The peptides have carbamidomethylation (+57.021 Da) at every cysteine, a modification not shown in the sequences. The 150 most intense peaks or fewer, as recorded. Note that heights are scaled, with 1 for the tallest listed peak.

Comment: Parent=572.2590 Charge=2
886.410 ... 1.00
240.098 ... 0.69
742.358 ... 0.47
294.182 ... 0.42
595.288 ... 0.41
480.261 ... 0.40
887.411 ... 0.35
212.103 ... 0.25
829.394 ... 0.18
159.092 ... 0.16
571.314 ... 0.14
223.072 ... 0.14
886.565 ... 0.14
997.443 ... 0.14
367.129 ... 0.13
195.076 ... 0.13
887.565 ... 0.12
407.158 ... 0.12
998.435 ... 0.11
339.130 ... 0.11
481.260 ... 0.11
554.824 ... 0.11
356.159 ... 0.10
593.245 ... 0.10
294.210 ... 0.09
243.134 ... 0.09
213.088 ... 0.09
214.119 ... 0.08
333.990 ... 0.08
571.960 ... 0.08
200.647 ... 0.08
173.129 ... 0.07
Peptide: EQGSFDWFK, probability 99%
Modifications: none; Formula: C54H70N12O16; Monoisotopic mass: 1142.5033 Da; Intensity explained: 67%; Bonds covered: 6 of 8; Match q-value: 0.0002; Observed mass: 1142.503 Da; Order not shown by the fragments: E1-Q2, F8-K9
What each peak is: imm W at 159.09 | b2-H2O at 240.10 | y2 at 294.18 | int(GSFD) at 407.16 | y3 at 480.26 | y3 M+1 at 481.26 | y4 at 595.29 | y5 at 742.36 | y6 at 829.39 | y7 at 886.41 | y7 M+1 at 887.41 | y8-NH3 at 997.44

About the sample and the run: Species of origin: Nicotiana benthamiana. Experimental condition: material: leaf; treatment: biotin labelling; extract: streptavidin enrichment of biotinylated proteins. The digestion used trypsin. Recorded with HCD fragmentation (instrument: Q Exactive).